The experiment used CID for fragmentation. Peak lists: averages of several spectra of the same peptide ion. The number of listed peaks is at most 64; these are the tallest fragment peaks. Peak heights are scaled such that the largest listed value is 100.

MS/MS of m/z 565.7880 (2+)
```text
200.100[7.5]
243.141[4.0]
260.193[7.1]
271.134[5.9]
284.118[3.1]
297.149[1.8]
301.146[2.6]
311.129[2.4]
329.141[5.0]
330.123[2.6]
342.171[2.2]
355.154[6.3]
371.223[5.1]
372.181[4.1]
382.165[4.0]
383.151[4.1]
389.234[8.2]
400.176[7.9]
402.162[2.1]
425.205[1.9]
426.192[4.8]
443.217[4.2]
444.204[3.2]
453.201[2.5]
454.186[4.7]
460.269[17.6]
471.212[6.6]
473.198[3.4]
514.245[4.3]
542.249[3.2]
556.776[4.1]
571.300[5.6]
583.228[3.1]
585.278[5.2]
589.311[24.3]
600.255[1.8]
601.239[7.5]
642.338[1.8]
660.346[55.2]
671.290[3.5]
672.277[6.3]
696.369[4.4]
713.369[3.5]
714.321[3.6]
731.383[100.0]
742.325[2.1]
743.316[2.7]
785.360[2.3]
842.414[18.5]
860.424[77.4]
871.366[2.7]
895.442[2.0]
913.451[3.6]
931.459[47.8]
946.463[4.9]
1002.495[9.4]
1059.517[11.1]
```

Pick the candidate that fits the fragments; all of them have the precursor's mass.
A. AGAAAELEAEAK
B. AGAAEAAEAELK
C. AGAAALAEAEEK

Candidate B. Matches (b and y ions) = 11 for A, 18 for B and 7 for C.

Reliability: very strong
Explained peaks: b3 (200.100); a4 (243.141); y2 (260.193); b4 (271.134); internal-GAAE (329.141); internal-EAE (330.123); y3-H2O (371.223); a5 (372.181); b5-H2O (382.165); y3 (389.234); b5 (400.176); a6 (443.217); b6-H2O (453.201); y4 (460.269); b6 (471.212); b7 (542.249); prec-H2O++ (556.776); y5-H2O (571.300); y5 (589.311); y6-H2O (642.338); y6 (660.346); b8 (671.290); y7-H2O (713.369); a9 (714.321); y7 (731.383); b9 (742.325); y8-H2O (842.414); y8 (860.424); b10 (871.366); y9-H2O (913.451); y9 (931.459); y10 (1002.495); y11 (1059.517)